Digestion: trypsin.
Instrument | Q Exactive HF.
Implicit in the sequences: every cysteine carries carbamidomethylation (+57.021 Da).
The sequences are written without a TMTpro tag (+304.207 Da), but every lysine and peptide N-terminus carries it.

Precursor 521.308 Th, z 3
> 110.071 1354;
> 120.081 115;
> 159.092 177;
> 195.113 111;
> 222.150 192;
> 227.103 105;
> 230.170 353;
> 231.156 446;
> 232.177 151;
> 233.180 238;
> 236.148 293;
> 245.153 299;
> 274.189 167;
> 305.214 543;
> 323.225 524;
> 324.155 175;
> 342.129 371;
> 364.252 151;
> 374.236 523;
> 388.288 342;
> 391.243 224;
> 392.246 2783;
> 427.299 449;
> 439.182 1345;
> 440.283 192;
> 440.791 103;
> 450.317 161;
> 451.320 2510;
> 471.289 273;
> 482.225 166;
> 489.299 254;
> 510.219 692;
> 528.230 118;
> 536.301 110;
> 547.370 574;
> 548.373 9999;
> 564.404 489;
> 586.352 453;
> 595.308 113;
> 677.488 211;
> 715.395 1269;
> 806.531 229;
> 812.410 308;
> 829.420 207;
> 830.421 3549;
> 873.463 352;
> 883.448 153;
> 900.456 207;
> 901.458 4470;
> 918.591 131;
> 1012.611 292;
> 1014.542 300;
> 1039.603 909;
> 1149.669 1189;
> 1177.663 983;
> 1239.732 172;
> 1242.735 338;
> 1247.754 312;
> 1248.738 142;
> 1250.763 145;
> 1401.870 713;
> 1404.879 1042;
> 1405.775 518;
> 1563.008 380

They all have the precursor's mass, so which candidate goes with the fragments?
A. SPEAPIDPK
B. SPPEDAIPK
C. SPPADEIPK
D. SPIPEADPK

Answer: B
The b and y ions that match come to 5 for A, 9 for B, 7 for C and 5 for D.

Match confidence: 99%
Assigned peaks:
- int. PP, 195.11
- int. PE, 227.10
- intact tag, 305.21
- int. PPE, 324.16
- int. PED, 342.13
- a1, 364.25
- b1, 392.25
- int. PPED, 439.18
- y1, 451.32
- b2-H2O, 471.29
- b2, 489.30
- int. PPEDA, 510.22
- y2, 548.37
- b3, 586.35
- b4, 715.40
- b5-H2O, 812.41
- b5, 830.42
- a6, 873.46
- b6-H2O, 883.45
- b6, 901.46
- b7, 1014.54